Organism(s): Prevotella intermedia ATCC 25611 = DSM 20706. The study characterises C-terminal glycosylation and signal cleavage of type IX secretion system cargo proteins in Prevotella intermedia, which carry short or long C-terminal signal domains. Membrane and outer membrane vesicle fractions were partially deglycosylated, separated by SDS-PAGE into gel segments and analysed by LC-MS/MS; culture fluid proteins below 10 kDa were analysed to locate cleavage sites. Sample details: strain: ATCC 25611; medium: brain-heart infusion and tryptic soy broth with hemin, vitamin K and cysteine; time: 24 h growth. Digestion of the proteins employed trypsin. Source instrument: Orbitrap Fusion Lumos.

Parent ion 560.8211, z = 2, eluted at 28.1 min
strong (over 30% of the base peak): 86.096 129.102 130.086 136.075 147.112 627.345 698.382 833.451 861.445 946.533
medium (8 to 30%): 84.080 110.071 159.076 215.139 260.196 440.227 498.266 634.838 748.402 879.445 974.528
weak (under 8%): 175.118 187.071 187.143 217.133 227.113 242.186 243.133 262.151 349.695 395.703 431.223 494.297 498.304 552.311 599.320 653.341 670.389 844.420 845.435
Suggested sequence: REIVEAYIK 0.99
Calculated mass: 1119.6288 Da
Bonds covered: 5 of 8
Species: Prevotella intermedia
Precursor neutral mass: 1119.628 Da
Order not fixed by the main ion series: R1-V4
Fragment ions: 84.080 -> imm. K-NH3 | 86.096 -> imm. L/I | 129.102 -> y1-H2O | 130.086 -> y1-NH3 | 136.075 -> imm. Y | 147.112 -> y1 | 215.139 -> internal-EI-CO | 242.186 -> y2-H2O | 243.133 -> internal-EI | 260.196 -> y2 | 349.695 -> b6(2+) | 431.223 -> b7(2+) | 494.297 -> y4 | 498.304 -> b4 | 552.311 -> prec-NH3(2+) | 627.345 -> b5 | 670.389 -> a6 | 698.382 -> b6 | 833.451 -> a7 | 844.420 -> b7-NH3 | 861.445 -> b7 | 946.533 -> a8 | 974.528 -> b8